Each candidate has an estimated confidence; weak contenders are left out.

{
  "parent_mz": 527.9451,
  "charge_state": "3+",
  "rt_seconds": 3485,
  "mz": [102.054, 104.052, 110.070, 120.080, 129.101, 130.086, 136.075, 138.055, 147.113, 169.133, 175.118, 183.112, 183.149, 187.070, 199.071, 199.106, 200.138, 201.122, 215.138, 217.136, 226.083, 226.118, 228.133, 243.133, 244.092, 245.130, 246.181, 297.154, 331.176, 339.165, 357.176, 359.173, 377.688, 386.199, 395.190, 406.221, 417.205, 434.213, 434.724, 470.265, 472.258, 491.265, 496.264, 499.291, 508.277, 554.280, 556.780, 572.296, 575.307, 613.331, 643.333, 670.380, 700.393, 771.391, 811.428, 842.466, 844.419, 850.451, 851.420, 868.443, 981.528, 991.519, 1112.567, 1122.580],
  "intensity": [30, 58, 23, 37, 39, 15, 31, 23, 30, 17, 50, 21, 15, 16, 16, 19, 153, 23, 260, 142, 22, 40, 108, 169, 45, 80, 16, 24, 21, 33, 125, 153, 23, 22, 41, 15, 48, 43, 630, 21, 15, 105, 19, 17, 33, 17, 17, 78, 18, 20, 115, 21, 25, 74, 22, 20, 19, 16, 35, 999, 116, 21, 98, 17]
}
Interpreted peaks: {"y1 +R": 175.118, "y4 +HPY": 572.296, "y5 +A": 643.333, "y6 +Q": 771.391, "y6++": 386.199, "y7 +P": 868.443, "y7++": 434.724, "y8 +I": 981.528, "y8++": 491.265, "y9 +M": 1112.567, "y9++": 556.780, "y10++ +L": 613.331, "b2 +LE": 243.133, "b3 +N": 357.176, "b4 +L": 470.265, "b7 +MIP": 811.428, "y4-H2O": 554.280, "y6-NH3++": 377.688, "y7-NH3": 851.420, "b3-H2O": 339.165, "a2": 215.138, "int(NL-CO)": 200.138, "int(LM-CO)": 217.136, "int(EN-H2O)": 226.083, "int(PQ)": 226.118, "int(NL)": 228.133, "int(EN)": 244.092, "int(LM)": 245.130, "int(PQA)": 297.154, "int(NLM)": 359.173, "int(PQAH)": 434.213, "int(NLMI)": 472.258, "immonium E": 102.054, "immonium M": 104.052, "immonium H": 110.070, "immonium Y": 136.075}
Plausible peptides:
1) LENLMIPQAHPYR | 99%
Modified residues: none
Precursor error: +0.1 ppm
Explained intensity: 86%
Bond coverage: 9 of 12
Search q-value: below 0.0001
From protein: N-acyl-phosphatidylethanolamine-hydrolyzing phospholipase D family protein (TGME49_320490, A0A125YX08)
Location: 993-1005
Observed mass: 1580.813 Da

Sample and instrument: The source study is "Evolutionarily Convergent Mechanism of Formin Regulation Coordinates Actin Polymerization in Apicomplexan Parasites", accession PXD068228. The sample was sourced from Toxoplasma gondii ME49. Recorded for this sample: strain: ME49; extract: in-gel tryptic digest. enzyme=trypsin. What were the spectra measured on? Orbitrap Eclipse.